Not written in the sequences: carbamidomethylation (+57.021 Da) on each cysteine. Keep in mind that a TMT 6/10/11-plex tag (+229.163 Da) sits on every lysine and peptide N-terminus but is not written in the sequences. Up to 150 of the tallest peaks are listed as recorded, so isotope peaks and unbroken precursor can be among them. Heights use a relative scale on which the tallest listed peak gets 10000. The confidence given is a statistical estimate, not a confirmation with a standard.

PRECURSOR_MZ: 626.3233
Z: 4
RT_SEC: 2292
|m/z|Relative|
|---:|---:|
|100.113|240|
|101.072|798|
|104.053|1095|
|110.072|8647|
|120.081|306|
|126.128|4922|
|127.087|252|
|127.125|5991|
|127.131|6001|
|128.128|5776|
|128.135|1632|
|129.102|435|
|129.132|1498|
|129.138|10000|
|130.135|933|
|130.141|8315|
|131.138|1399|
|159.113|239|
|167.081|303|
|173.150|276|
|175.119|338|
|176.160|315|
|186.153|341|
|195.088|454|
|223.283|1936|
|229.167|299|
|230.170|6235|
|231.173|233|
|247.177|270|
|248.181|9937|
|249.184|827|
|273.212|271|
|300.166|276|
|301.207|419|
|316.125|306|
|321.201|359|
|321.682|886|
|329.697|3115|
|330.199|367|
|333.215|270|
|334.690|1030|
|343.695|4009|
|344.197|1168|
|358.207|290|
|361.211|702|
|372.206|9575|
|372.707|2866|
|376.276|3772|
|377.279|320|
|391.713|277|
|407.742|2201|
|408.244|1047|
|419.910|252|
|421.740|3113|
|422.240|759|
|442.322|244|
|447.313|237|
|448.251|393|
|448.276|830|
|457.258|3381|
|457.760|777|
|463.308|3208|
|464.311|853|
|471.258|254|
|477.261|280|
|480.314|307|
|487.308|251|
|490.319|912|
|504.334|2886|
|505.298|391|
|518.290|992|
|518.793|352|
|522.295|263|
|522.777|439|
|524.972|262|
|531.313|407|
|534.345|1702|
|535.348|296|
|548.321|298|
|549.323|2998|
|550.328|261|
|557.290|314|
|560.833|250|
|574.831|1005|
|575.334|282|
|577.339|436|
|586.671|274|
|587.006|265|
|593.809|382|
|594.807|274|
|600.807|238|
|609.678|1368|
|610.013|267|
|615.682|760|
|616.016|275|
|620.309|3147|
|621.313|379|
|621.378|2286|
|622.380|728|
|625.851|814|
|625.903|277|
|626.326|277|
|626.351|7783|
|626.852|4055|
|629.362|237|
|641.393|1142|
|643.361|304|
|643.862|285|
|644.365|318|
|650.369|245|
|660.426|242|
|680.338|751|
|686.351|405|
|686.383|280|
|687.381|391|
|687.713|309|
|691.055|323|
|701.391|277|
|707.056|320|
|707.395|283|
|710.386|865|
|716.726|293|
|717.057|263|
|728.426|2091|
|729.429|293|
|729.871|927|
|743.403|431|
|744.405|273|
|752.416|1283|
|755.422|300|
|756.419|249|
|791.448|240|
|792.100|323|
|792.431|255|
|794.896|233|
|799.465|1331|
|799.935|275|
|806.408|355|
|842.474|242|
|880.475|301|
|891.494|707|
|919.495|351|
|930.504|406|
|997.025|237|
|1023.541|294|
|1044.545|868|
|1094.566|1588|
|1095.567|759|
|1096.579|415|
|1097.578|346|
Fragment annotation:
y1 376.276
y2 504.334
y3 641.393
y3^2 321.201
y4 728.426
y5 799.465
y6 930.504
y12^2 686.351
b1 301.207
b2 448.276
b3 549.323
b4 686.383
b4^2 343.695
b5 743.403
b5^2 372.206
b6 842.474
b6^2 421.740
b7^2 457.258
b8 1044.545
b8^2 522.777
b13^2 680.338
b14^2 729.871
y2-NH3 487.308
b3-H2O 531.313
b4-H2O^2 334.690
b7-H2O^2 448.251
b9-H2O^2 557.290
a1 273.212
p^4 626.326
internal HG 195.088
imm(Q) 101.072
imm(M) 104.053
imm(H) 110.072
imm(F) 120.081
cleaved tag 230.170
tag reporter 126.128
tag reporter 127.125
tag reporter 127.131
tag reporter 128.128
tag reporter 128.135
tag reporter 129.132
tag reporter 129.138
tag reporter 130.135
tag reporter 130.141
tag reporter 131.138
cleaved tag 13C 231.173
b4^2 13C 344.197
b5^2 13C 372.707
y1 13C 377.279
b6^2 13C 422.240
b7^2 13C 457.760
b3 13C 550.328
y4 13C 729.429
b5 13C 744.405
Candidate sequences:
#1 AFTHGVAMSGGGGVNMASHQK (prob. 0.99)
Theoretical neutral mass: 2501.2673 Da
Precursor mass error: -1.3 ppm
Explained intensity: 60%
Source protein: Gamma-adducin (Add3, Q9QYB5)
Residues: 343-363
Protein's organism: Mus musculus
Neutral mass: 2501.264 Da
Order not shown by the fragments: none

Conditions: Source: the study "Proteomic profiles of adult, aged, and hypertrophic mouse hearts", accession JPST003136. Sample source (organism): Mus musculus. Sample details: strain: C57BL/6J; material: heart left ventricle. For digestion, trypsin was used. Spectra from Q Exactive, fragmentation method HCD.